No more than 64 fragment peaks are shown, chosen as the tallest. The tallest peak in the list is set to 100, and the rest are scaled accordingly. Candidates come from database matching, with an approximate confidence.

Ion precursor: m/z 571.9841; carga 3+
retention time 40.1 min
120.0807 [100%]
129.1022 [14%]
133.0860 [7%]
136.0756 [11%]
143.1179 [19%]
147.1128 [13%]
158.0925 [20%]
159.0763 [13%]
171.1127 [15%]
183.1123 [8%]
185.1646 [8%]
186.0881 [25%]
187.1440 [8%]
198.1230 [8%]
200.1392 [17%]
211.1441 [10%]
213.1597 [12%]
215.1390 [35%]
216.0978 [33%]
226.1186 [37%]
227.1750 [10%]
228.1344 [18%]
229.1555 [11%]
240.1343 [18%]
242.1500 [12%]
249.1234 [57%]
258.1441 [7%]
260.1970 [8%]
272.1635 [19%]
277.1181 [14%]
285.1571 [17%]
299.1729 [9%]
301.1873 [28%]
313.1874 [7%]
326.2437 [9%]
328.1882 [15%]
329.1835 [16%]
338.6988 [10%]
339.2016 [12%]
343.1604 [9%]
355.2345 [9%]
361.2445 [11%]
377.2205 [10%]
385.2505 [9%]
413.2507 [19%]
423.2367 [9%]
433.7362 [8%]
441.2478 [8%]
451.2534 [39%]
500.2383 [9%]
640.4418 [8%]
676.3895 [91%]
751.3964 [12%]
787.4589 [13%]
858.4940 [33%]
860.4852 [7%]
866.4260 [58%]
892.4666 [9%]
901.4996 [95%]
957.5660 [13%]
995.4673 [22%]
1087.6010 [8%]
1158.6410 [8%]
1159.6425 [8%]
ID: TGGIQVASVPQPGHLPR 99%
PTMs: none | Molecular formula: C75H124N24O22 | Calculated monoisotopic mass: 1712.9322 Da | Intensity explained: 34% | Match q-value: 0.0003 | Stretches of unproven order: T1-G2, Q5-V6, S8-V9, P10-Q11, P12-R17
Assigned peaks: [(676.3895, "y6"), (338.6988, "y6^2+"), (901.4996, "y8 +PQ"), (451.2534, "y8^2+"), (1087.6010, "y10 +SV"), (1158.6410, "y11 +A"), (159.0763, "b2 +TG"), (216.0978, "b3 +G"), (329.1835, "b4 +I"), (158.0925, "y1-17"), (301.1873, "a4"), (228.1344, "GGI internal"), (240.1343, "VAS-18 internal"), (258.1441, "VAS internal"), (299.1729, "GIQ internal"), (1159.6425, "y11 isotope")]
Apparently also in the isolation window: FEDENFTLK, charge 2, m/z 571.77; its peaks: y1 147.1128, y2 260.1970, b2 277.1181, y3 361.2445, y6 751.3964, y7 866.4260, y8 995.4673

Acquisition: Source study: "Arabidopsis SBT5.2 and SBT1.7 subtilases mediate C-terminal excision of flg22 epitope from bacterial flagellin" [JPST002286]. The sample: organism: Arabidopsis thaliana; strain: Columbia; material: leaf apoplastic fluid; genotype: wild type; extract: Lys-C/trypsin digest. The protein sample was treated with trypsin for digestion. Instrument: Q Exactive (fragmentation by HCD).